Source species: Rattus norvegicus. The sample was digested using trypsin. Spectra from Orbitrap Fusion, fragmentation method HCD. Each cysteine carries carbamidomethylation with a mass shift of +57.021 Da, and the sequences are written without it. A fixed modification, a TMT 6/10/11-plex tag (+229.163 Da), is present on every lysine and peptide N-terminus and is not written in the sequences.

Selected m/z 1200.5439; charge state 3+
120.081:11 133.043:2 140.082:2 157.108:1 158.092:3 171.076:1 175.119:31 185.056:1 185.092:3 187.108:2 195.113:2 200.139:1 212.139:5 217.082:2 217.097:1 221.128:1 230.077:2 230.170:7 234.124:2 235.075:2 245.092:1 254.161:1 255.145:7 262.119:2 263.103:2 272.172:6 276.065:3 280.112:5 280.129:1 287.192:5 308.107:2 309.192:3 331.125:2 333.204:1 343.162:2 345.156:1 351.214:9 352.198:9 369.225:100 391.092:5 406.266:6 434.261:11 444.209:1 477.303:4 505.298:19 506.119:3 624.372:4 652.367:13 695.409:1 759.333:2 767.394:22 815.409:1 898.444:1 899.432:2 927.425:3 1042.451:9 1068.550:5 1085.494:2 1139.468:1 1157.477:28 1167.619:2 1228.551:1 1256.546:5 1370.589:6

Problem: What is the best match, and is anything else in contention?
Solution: GFAFDCDDVNFTTDNLCFVGLM[+15.9949]SMIDPPR
Est. probability: 95%
Alternatives: nothing close

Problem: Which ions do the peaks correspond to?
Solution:
- 175.119: y1 +R
- 272.172: y2 +P
- 369.225: y3 +P
- 815.409: y7
- 287.192: b1 +G
- 434.261: b2 +F
- 505.298: b3 +A
- 652.367: b4 +F
- 767.394: b5 +D
- 927.425: b6 +C
- 1042.451: b7 +D
- 1157.477: b8 +D
- 1256.546: b9 +V
- 1370.589: b10 +N
- 157.108: y1-18
- 158.092: y1-17
- 254.161: y2-18
- 255.145: y2-17
- 351.214: y3-18
- 352.198: y3-17
- 898.444: y8-64
- 1068.550: y10-64
- 1167.619: y11-64
- 1139.468: b8-18
- 406.266: a2
- 477.303: a3
- 624.372: a4
- 899.432: a6
- 1228.551: a9
- 195.113: int PP
- 217.082: int TD
- 230.077: int DN
- 234.124: int NF-28
- 235.075: int M[+15.9949]S
- 262.119: int NF
- 263.103: int FD
- 276.065: int DC
- 280.112: int CF-28
- 308.107: int CF
- 331.125: int TDN
- 343.162: int DNL
- 391.092: int DCD
- 444.209: int TDNL
- 506.119: int DCDD
- 120.081: F immonium
- 133.043: C(cam) immonium
- 230.170: whole tag

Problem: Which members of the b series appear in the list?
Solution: b1, b2, b3, b4, b5, b6, b7, b8, b9 and b10.

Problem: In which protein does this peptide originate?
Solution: Sodium/potassium-transporting ATPase subunit alpha-3 (Atp1a3, P06687), residues 558 to 586.